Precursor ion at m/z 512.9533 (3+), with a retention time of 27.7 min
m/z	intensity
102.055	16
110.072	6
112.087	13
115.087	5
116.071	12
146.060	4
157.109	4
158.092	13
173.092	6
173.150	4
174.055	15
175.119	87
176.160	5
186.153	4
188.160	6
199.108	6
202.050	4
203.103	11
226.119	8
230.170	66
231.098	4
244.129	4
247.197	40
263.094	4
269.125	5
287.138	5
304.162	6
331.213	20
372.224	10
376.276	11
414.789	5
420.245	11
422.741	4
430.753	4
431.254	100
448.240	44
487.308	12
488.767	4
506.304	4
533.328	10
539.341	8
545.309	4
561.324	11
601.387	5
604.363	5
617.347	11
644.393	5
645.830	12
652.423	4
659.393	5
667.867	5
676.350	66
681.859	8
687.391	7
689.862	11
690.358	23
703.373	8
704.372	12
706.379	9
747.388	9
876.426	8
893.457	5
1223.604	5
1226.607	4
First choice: [TMT6plex]-W[Dioxidation]IDAEK[TMT6plex]ER, 0.90
PTMs: a TMT 6/10/11-plex tag on the N-terminus, dioxidation on W1 and a TMT 6/10/11-plex tag on K6
Chemical formula: C62[13C]8H111N15[15N]2O21
Calculated monoisotopic mass: 1535.8350 Da
Bond coverage: 7 of 7
Protein match: Mitochondrial inner membrane m-AAA protease component paraplegin (Spg7, Q3ULF4)
Protein's organism: Mus musculus
Measured neutral mass: 1535.838 Da
Residues whose order the peaks leave open: none
Peaks accounted for: {"immonium E": 102.055, "immonium R-NH3": 112.087, "y1-H2O": 157.109, "y1-NH3": 158.092, "y1": 175.119, "cleaved tag": 230.170, "y2-NH3": 287.138, "y2": 304.162, "y3++": 331.213, "a1": 420.245, "y5-NH3++": 422.741, "y5++": 431.254, "b1": 448.240, "int(EK[TMT6plex])": 487.308, "y6++": 488.767, "a2": 533.328, "y7++": 545.309, "b2": 561.324, "b6++": 617.347, "y3-NH3": 644.393, "b3": 676.350, "int(AEK[TMT6plex]E)": 687.391, "b4": 747.388, "b5": 876.426}

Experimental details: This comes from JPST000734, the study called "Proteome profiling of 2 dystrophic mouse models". The sample was prepared from Mus musculus. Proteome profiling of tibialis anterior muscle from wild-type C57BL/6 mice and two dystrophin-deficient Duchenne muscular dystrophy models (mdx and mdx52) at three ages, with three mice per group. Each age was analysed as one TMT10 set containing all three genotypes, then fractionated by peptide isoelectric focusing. Sample details: strain: C57BL/6 background; material: tibialis anterior muscle; health: mixed: healthy and Duchenne muscular dystrophy models; time: 16 weeks of age; multiplexed genotypes: wild type, mdx, mdx52 (3 mice each); fraction: IEF fraction 66. The peptides come from proteins digested with trypsin. Acquired on Q Exactive with HCD.